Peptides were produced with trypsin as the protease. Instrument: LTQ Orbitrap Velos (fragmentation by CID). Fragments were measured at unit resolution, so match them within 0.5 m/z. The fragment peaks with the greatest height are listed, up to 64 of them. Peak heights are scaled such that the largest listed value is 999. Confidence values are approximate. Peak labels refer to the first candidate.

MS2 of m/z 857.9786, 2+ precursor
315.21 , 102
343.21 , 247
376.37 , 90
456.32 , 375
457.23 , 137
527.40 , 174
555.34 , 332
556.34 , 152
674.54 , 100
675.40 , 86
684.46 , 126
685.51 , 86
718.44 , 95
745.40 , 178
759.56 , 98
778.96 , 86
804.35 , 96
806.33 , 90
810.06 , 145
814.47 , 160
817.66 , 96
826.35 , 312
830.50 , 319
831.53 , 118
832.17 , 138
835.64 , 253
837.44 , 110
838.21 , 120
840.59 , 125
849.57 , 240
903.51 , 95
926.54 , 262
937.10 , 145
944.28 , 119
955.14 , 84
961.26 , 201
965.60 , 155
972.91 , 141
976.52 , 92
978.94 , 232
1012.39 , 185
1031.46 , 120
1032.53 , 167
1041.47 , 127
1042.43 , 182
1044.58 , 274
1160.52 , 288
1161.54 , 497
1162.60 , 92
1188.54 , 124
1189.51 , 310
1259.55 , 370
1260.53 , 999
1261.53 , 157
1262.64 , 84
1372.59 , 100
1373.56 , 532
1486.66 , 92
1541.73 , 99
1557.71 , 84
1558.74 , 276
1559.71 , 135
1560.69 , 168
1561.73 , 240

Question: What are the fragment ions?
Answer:
mz,ion
456.32,b2 or y4
1259.55,y10
555.34,y5
1160.52,b7
343.21,b1
527.40,b3
556.34,y5 M+1
1041.47,y8
684.46,y6
1188.54,y9
1031.46,b6
315.21,a1
1372.59,y11
674.54,b4

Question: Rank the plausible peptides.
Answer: [TMT6plex]-LIAFC[Nethylmaleimide]EEVPALR
Est. probability: 99%